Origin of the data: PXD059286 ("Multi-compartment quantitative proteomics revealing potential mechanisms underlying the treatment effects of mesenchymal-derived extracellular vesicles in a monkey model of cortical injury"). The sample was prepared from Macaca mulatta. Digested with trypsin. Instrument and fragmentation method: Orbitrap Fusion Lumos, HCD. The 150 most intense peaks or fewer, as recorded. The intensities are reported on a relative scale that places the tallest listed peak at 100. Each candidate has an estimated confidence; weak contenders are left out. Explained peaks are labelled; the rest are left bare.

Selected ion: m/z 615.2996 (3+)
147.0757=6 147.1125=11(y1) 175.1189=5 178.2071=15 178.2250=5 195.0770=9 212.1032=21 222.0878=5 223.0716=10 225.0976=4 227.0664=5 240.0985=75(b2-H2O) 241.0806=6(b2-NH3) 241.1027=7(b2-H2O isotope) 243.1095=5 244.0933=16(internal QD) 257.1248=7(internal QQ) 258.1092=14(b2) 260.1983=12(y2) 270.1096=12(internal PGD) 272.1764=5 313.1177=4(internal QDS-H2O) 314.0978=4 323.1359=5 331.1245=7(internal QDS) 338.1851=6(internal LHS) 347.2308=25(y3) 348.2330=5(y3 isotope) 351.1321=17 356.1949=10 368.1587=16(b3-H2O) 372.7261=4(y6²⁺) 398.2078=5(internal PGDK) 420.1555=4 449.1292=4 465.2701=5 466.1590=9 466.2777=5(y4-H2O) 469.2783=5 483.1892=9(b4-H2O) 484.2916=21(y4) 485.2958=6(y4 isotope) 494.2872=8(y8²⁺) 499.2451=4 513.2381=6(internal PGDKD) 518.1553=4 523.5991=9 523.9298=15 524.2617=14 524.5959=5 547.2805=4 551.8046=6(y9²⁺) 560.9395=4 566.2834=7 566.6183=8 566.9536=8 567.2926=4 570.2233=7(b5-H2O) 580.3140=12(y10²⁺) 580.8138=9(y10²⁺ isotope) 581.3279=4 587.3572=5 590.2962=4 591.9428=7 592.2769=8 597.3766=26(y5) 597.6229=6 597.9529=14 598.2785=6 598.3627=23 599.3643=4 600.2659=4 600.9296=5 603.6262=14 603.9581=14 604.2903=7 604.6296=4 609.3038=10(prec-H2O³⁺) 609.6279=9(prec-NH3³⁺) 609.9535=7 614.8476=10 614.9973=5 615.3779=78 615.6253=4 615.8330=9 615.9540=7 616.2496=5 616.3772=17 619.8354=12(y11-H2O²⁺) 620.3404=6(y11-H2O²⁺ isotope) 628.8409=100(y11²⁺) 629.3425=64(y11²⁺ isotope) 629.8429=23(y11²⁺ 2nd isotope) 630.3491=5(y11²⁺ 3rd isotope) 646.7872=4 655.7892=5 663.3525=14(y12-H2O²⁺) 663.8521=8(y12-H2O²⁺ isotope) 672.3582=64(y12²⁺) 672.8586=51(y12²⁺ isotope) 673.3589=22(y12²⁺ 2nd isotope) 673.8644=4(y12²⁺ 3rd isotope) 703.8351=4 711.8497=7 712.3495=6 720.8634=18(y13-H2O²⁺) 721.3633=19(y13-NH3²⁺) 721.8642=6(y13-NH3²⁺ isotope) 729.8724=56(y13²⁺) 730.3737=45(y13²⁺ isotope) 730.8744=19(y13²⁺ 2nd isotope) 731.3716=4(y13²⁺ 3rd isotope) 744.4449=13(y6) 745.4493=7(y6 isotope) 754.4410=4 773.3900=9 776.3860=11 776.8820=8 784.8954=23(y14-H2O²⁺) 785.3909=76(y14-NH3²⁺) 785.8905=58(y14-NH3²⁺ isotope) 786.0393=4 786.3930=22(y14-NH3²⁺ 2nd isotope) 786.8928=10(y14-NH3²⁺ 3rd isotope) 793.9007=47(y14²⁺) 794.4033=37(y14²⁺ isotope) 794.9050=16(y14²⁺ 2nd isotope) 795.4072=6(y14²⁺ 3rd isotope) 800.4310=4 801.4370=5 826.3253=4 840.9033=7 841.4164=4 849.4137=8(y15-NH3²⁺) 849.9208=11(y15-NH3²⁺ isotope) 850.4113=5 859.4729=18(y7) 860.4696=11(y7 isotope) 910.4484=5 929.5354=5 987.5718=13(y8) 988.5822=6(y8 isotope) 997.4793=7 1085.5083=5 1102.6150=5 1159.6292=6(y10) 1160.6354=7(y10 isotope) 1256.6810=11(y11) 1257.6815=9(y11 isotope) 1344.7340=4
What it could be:
  EQQDSPGDKDFLHSLK | firm
Modified residues: none
Theoretical neutral mass: 1842.8748 Da
Mass error: +1.2 ppm
Explained intensity: 68%
Bond coverage: 14 of 15
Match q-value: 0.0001
Precursor neutral mass: 1842.877 Da
Stretches of unproven order: E1-Q2